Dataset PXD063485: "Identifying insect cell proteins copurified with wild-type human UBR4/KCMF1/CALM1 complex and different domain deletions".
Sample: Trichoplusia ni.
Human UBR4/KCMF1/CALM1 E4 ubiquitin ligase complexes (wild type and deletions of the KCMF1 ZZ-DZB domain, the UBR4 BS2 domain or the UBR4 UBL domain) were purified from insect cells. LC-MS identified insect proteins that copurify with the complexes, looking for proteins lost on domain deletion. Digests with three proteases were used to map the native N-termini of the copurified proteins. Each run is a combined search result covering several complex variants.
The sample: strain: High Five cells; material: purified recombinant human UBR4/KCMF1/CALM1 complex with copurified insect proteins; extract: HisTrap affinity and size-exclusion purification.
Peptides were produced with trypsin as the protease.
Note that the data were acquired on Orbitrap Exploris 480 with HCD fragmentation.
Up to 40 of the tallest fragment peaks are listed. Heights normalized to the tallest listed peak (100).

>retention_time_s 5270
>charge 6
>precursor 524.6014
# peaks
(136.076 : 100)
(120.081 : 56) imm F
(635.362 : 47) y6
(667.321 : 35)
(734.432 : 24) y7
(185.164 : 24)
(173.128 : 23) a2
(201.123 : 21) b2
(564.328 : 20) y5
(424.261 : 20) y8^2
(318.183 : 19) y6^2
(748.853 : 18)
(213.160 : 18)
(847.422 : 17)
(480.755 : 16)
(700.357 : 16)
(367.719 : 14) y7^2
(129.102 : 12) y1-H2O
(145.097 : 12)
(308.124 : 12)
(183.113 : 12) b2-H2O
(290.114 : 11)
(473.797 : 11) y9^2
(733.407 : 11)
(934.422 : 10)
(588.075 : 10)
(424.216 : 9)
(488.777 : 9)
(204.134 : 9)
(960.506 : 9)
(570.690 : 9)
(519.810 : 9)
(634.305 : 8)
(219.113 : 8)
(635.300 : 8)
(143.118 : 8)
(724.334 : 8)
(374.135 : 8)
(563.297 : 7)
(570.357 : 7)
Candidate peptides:
- VTAFVPRDGC(cam)LNHIEENDEVLVAGFGRK [toss-up, 60%]
Neutral mass: 3141.565 Da